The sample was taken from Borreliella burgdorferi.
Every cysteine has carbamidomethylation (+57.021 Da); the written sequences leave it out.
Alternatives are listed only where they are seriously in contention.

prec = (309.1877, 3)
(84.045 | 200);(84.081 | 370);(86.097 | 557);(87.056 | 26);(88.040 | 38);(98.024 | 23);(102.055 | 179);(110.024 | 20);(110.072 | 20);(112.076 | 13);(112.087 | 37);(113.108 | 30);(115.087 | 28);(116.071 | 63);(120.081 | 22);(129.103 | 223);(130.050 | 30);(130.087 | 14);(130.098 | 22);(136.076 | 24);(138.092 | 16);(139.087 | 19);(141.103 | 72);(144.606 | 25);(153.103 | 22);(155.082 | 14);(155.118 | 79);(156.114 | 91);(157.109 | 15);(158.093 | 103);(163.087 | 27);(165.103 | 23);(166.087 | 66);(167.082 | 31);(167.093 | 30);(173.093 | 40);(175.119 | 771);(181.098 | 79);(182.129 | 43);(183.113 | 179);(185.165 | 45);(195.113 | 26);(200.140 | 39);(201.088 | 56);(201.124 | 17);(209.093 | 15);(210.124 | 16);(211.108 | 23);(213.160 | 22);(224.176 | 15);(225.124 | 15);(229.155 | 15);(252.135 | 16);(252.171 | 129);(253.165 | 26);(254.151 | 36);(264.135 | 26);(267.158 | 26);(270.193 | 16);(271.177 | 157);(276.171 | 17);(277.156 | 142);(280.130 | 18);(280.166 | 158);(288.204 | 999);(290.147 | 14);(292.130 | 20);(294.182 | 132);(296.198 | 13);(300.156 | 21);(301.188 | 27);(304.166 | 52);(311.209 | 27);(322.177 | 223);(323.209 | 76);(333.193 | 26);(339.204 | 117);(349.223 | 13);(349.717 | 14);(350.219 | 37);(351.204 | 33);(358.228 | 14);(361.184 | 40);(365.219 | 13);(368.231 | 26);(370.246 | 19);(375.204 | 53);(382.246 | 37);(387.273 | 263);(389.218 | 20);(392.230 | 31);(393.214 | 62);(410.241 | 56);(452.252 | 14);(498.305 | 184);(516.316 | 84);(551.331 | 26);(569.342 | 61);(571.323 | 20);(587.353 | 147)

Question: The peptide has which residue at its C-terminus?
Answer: Arginine, symbol R.

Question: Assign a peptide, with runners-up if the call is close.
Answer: [-18.0106]-ELKGEVLR (confidence 0.99)

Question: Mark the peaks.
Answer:
175.119  y1
288.204  y2
144.606  y2²⁺
387.273  y3
516.316  y4
225.124  b2
410.241  b4
157.109  y1-H2O
158.093  y1-NH3
270.193  y2-H2O
271.177  y2-NH3
370.246  y3-NH3
498.305  y4-H2O
392.230  b4-H2O
393.214  b4-NH3
84.045  a1
382.246  a4
185.165  internal-VL-CO
213.160  internal-VL
84.081  imm(K-NH3)
86.097  imm(L/I)
102.055  imm(E)
112.087  imm(R-NH3)